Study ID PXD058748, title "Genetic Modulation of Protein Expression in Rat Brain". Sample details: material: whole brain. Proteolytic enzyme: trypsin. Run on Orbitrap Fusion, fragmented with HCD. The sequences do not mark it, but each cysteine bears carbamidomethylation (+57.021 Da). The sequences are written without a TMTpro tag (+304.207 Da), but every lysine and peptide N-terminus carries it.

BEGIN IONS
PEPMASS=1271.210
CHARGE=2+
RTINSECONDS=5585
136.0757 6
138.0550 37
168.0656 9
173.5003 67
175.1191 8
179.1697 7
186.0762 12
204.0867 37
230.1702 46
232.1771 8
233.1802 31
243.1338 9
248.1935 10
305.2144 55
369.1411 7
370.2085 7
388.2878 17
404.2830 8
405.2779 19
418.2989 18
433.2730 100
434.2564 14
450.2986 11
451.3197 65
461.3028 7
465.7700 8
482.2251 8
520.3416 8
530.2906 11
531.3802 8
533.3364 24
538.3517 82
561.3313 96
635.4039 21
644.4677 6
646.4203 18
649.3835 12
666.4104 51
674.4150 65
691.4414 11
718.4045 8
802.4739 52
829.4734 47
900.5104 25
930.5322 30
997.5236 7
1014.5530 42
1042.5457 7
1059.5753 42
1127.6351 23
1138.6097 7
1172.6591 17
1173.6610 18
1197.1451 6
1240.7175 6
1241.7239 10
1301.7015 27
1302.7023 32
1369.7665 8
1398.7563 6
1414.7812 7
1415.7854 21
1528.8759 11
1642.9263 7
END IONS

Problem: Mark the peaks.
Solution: y1 = 451.32; y2 = 538.35; y3 = 666.41; y4 = 829.47; y5 = 900.51; y6 = 1014.55; y7 = 1127.64; y8 = 1240.72; y9 = 1369.77; b1 = 433.27; b2 = 561.33; b3 = 674.42; b4 = 802.47; b5 = 930.53; b6 = 1059.58; b7 = 1172.66; b8 = 1301.70; b9 = 1414.78; y2-H2O = 520.34; y3-NH3 = 649.38; y6-NH3 = 997.52; b6-NH3 = 1042.55; a1 = 405.28; a2 = 533.34; a3 = 646.42; internal-EL = 243.13; internal-QLQ = 370.21; Imm-Y = 136.08; cleaved tag = 305.21; b7 isotope = 1173.66; b8 isotope = 1302.70

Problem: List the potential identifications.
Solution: QQLQQELELLNAYQSK
How sure: 99%

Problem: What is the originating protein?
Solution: Serine/threonine-protein kinase TAO2 (Taok2, F1LSD5), residues 839 to 854.